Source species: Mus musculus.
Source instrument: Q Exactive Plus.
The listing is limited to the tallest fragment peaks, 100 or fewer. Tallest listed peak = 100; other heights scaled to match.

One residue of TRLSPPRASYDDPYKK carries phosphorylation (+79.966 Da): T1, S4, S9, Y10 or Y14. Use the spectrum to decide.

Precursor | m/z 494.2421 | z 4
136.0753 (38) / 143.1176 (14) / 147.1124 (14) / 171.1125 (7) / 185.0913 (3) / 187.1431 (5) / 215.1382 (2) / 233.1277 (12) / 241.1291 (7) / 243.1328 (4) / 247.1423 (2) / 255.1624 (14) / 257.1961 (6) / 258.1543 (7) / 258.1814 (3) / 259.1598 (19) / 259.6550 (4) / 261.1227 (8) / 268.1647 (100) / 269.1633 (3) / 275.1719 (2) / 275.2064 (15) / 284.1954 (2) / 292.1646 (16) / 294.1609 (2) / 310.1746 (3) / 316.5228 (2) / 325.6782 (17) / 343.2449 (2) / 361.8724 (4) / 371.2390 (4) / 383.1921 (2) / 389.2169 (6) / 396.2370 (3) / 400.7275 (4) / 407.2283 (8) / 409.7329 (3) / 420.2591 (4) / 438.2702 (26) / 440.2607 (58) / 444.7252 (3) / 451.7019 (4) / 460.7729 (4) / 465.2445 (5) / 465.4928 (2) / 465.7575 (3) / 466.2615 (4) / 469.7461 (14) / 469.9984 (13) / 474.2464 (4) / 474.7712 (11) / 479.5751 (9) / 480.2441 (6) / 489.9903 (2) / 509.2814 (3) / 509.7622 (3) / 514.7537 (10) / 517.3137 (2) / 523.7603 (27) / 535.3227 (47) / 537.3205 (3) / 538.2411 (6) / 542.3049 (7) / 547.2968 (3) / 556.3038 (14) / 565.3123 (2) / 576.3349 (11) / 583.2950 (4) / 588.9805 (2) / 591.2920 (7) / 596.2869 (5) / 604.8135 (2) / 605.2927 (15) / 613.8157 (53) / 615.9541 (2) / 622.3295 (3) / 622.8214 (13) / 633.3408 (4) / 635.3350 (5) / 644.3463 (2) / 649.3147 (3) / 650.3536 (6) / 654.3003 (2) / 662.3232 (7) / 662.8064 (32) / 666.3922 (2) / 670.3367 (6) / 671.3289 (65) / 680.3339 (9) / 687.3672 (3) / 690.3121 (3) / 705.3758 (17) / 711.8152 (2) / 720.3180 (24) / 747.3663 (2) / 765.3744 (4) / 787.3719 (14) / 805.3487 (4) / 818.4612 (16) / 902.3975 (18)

When tested against b2 at 258.1543 and b3 at 371.2390, the placement at S4 holds and the placement at T1 does not. Judged by y12(3+) at 479.5751, b8(2+) at 480.2441 and y11(2+) at 670.3367, the fit is to S4 and not to S9. There is a fit between y12(3+) at 479.5751, b9(2+) at 523.7603 and y11(2+) at 670.3367 and S4, and none between y12(3+) at 479.5751, b9(2+) at 523.7603 and y11(2+) at 670.3367 and Y10. The position is S4, as in TRLS(+79.97)PPRASYDDPYKK.

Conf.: very high, 99%
Labelled peaks: 136.0753 = immonium Y | 147.1124 = y1 | 233.1277 = int. PY-28 | 241.1291 = b2-17 | 257.1961 = y2-18 | 258.1543 = b2 | 258.1814 = y2-17 | 259.6550 = y4-17(2+) | 261.1227 = int. PY | 268.1647 = y4(2+) | 269.1633 = b5-98(2+) | 275.2064 = y2 | 292.1646 = int. YK | 325.6782 = y5(2+) | 343.2449 = a3 | 371.2390 = b3 | 383.1921 = y6(2+) | 389.2169 = int. PYK | 420.2591 = y3-18 | 438.2702 = y3 | 440.2607 = b4-98 | 444.7252 = b7(2+) | 469.7461 = prec-98(4+) | 469.9984 = prec-98(4+) isotope | 474.7712 = b9-98(2+) | 479.5751 = y12(3+) | 480.2441 = b8(2+) | 509.2814 = int. PPRAS | 514.7537 = b9-18(2+) | 517.3137 = y4-18 | 523.7603 = b9(2+) | 535.3227 = y4 | 538.2411 = b4 | 556.3038 = b10-98(2+) | 596.2869 = b10-18(2+) | 605.2927 = b10(2+) | 613.8157 = b11-98(2+) | 650.3536 = y5 | 662.8064 = b11(2+) | 670.3367 = y11(2+) | 671.3289 = b12-98(2+) | 690.3121 = int. PRASYD | 720.3180 = b12(2+) | 747.3663 = y6-18 | 765.3744 = y6